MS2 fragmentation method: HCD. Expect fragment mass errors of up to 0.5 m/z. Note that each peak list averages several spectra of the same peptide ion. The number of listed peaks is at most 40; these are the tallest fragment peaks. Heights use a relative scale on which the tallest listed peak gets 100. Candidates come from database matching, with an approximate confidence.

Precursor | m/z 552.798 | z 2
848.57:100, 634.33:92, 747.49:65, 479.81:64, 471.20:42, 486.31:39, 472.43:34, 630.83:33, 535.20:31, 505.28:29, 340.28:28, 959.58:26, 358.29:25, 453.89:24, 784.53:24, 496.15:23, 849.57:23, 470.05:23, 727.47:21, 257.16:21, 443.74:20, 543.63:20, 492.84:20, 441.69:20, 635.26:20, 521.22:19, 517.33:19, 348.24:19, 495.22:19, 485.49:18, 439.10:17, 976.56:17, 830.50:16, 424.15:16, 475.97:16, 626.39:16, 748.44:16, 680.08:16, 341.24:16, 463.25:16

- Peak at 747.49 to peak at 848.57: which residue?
  Gap of 101.08 observed, consistent with residue mass 101.05 for threonine (T).

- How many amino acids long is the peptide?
  11 amino acid residues.

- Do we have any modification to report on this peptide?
  No, nothing to report.

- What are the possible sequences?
    GAQTIEATSVK (confident, 99%)

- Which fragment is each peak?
  257.16 [b3]; 340.28 [b4-H2O]; 358.29 [b4]; 471.20 [b5]; 505.28 [y5]; 543.63 [precursor-H2O(2+)]; 634.33 [y6]; 635.26 [y6 isotope]; 747.49 [y7]; 748.44 [y7 isotope]; 830.50 [y8-H2O]; 848.57 [y8]; 849.57 [y8 isotope]; 959.58 [y9-NH3]; 976.56 [y9]

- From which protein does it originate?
  Putative membrane protein IgaA homolog (yrfF, P45800), residues 373 to 383.

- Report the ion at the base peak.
  It is y8 at m/z 848.57: the last 8 residues (TIEATSVK), charge 1+.

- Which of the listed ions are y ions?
  y5, y6, y7, y8 and y9.

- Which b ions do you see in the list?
  b3, b4 and b5.